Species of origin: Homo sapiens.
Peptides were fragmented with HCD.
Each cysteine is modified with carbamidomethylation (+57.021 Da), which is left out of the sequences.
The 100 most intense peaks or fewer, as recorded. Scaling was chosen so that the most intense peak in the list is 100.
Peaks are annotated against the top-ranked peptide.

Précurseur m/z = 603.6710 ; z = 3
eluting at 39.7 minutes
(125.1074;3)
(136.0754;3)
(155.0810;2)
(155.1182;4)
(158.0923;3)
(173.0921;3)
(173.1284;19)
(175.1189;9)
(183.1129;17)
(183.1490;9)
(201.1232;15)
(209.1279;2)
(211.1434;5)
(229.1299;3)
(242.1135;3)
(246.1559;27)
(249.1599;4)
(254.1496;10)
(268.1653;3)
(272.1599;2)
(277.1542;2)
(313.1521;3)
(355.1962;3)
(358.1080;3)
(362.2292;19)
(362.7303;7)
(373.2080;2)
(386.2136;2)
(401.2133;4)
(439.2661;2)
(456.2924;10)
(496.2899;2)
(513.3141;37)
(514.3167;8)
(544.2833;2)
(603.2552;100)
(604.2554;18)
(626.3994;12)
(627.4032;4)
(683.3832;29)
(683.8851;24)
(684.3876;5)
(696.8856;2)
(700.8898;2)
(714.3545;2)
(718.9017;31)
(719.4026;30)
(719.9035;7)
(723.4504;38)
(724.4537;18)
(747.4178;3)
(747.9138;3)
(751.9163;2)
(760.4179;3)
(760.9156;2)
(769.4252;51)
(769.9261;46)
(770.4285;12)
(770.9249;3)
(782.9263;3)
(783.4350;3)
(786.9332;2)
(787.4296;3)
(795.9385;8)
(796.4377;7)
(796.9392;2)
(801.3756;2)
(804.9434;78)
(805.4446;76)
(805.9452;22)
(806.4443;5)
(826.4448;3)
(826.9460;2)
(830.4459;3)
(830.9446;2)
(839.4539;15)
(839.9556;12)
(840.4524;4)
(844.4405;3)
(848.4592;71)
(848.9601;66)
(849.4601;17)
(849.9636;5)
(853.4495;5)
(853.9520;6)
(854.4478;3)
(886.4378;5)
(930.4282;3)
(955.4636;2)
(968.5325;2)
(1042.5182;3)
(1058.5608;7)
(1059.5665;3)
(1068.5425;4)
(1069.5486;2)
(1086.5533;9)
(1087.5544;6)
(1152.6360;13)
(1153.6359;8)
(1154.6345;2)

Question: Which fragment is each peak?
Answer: 175.1189 is y1 +R, 246.1559 is y2 +A, 456.2924 is y4 +PL, 513.3141 is y5 +G, 626.3994 is y6 +L, 723.4504 is y7 +P, 362.2292 is y7++, 1152.6360 is y12, 683.3832 is y14++ +GR, 718.9017 is y15++ +A, 769.4252 is y16++ +T, 804.9434 is y17++ +A, 848.4592 is y18++ +S, 201.1232 is b2 +LS, 272.1599 is b3 +A, 373.2080 is b4 +T, 1086.5533 is b12, 158.0923 is y1-NH3, 229.1299 is y2-NH3, 439.2661 is y4-NH3, 496.2899 is y5-NH3, 760.4179 is y16-H2O++, 795.9385 is y17-H2O++, 839.4539 is y18-H2O++, 183.1129 is b2-H2O, 254.1496 is b3-H2O, 355.1962 is b4-H2O, 1068.5425 is b12-H2O, 173.1284 is a2, 1058.5608 is a12, 155.0810 is int GP, 173.0921 is int AT, 183.1490 is int PL-CO, 211.1434 is int PL, 242.1135 is int PSG, 268.1653 is int PLG, 386.2136 is int TAGR, 362.7303 is y7++ iso1, 514.3167 is y5 iso1, 627.4032 is y6 iso1, 683.8851 is y14++ iso1, 684.3876 is y14++ iso2, 719.4026 is y15++ iso1, 719.9035 is y15++ iso2, 724.4537 is y7 iso1, 760.9156 is y16-H2O++ iso1, 769.9261 is y16++ iso1, 770.4285 is y16++ iso2, 770.9249 is y16++ iso3, 796.4377 is y17-H2O++ iso1, 796.9392 is y17-H2O++ iso2, 805.4446 is y17++ iso1, 805.9452 is y17++ iso2, 806.4443 is y17++ iso3, 839.9556 is y18-H2O++ iso1, 840.4524 is y18-H2O++ iso2, 848.9601 is y18++ iso1, 849.4601 is y18++ iso2, 849.9636 is y18++ iso3, 1059.5665 is a12 iso1, 1069.5486 is b12-H2O iso1, 1087.5544 is b12 iso1, 1153.6359 is y12 iso1, 1154.6345 is y12 iso2

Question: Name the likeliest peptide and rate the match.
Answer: LSATAGRPSGSTPLGPLAR
Probability: 0.99

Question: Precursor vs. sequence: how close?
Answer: By calculation the m/z is 603.6708, which means an error of +0.4 ppm.

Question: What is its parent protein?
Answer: AT-rich interactive domain-containing protein 3B (ARID3B, Q8IVW6), residues 53 to 71.